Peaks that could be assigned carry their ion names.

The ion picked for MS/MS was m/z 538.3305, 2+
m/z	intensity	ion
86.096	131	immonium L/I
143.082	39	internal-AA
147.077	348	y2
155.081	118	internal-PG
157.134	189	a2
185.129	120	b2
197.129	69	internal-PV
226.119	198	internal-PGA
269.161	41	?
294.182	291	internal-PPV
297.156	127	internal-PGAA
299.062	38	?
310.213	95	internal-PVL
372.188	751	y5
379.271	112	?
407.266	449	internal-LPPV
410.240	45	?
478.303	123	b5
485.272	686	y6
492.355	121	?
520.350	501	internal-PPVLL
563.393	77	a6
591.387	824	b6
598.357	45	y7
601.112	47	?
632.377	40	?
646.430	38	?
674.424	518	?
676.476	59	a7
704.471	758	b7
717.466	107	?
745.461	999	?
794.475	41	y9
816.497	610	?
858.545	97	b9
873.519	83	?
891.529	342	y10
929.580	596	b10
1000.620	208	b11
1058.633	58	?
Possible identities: {"ALPPVLLPGAAG": 0.99}
Molecular formula: C51H86N12O13; Calculated mass: 1074.6437 Da; Cleavages seen: 8 of 11; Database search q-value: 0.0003; Protein: Transmembrane emp24 domain-containing protein 5 (TMED5, Q9Y3A6); Species: Homo sapiens; Neutral mass: 1074.646 Da; Residues the ladder does not order: A1-L2, P4-V5, P8-G9

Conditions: Sample from Homo sapiens. Experimental condition: run type: fraction series; strain: SK-N-MC expressing HLA-A*02:01; material: cells; health: Ewing sarcoma; treatment: untreated; extract: HLA class I peptides (bb7.2 immunoprecipitation); fraction: 5. Digestion enzyme: none used. MS/MS acquired on Orbitrap Fusion.